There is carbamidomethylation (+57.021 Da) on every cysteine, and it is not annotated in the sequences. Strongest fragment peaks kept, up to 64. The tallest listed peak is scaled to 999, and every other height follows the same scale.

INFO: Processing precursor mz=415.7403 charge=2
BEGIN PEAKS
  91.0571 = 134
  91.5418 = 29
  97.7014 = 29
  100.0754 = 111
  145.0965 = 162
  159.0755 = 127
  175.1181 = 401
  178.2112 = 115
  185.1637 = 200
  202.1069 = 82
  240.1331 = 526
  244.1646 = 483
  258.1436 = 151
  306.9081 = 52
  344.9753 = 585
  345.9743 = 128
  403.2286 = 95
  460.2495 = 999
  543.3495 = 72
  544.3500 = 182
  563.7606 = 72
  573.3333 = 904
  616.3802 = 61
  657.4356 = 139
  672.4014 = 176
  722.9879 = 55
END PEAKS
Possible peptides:
1. ASVLGLDR (0.98)
Chemical formula: C35H63N11O12; Theoretical neutral mass: 829.4658 Da; Mass error: +0.3 ppm; Matched intensity: 56%; Backbone bonds with an ion: 5 of 7; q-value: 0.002
Fragment matches:
* 460.2495 = y4
* 573.3333 = y5
* 240.1331 = b3-H2O
* 175.1181 = y1
* 672.4014 = y6
* 258.1436 = b3
* 159.0755 = b2
* 403.2286 = y3

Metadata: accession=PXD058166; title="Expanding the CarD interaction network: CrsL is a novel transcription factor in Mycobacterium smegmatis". Biological source: Mycolicibacterium smegmatis. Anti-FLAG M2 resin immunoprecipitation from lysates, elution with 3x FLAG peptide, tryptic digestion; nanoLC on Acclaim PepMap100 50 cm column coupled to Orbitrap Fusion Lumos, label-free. Protease: trypsin. Mass spectrometer: Orbitrap Fusion Lumos. Fragmentation method: HCD.